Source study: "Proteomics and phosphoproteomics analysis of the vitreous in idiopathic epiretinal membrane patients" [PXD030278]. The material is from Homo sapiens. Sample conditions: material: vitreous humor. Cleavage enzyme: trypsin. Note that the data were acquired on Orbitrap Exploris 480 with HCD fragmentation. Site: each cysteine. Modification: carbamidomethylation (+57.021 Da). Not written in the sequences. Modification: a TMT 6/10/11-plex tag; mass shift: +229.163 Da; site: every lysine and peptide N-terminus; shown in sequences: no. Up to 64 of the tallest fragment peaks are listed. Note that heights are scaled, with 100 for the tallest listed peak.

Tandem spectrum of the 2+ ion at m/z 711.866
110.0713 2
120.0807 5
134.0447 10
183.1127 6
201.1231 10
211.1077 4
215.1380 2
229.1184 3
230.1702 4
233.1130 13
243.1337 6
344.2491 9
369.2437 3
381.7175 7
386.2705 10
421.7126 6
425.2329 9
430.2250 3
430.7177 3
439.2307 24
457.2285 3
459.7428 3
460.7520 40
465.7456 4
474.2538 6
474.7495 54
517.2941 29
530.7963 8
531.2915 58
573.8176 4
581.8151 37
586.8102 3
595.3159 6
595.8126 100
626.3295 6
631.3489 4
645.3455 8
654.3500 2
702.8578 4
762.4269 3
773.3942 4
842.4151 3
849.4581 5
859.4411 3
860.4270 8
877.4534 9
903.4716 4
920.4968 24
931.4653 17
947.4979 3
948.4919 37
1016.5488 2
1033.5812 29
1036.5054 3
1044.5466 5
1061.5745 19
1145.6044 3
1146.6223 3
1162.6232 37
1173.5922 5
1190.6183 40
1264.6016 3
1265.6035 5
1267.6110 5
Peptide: RPCFSALEVD
Assignment confidence: 99%
Modified residues: only the fixed ones; Molecular formula: C59[13C]4H100N15[15N]O19S; Theoretical neutral mass: 1421.7176 Da; Share of listed intensity explained: 73%; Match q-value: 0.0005; Source protein: Albumin (ALB, P02768); Position in protein: 509-518; Protein's organism: Homo sapiens; Neutral mass: 1421.717 Da; Peptide ends: one end was not made by the enzyme; Stretches of unproven order: P2-S5
Identified fragments: b8++ 595.8126, b7++ 531.2915, b6++ 474.7495, b8+ 1190.6183, b6+ 948.4919, a8+ 1162.6232, a7+ 1033.5812, b5++ 439.2307, a6+ 920.4968, b7+ 1061.5745, b6-NH3+ 931.4653, y2+ 233.1130, b1+ 386.2705, internal EV-CO 201.1231, y1+ 134.0447, b5+ 877.4534, b5-NH3+ 860.4270, b9++ 645.3455, internal LE 243.1337, b3-NH3+ 626.3295, b7-NH3+ 1044.5466, b8-NH3+ 1173.5922, immonium F 120.0807, a5+ 849.4581, b6-H2O++ 465.7456, whole tag 230.1702, internal EV-H2O 211.1077, prec-H2O++ 702.8578, b4-NH3+ 773.3942, y4-H2O+ 457.2285, b5-NH3++ 430.7177, b5-H2O++ 430.2250, b8-H2O++ 586.8102, internal EV 229.1184, b5-H2O+ 859.4411, internal LE-CO 215.1380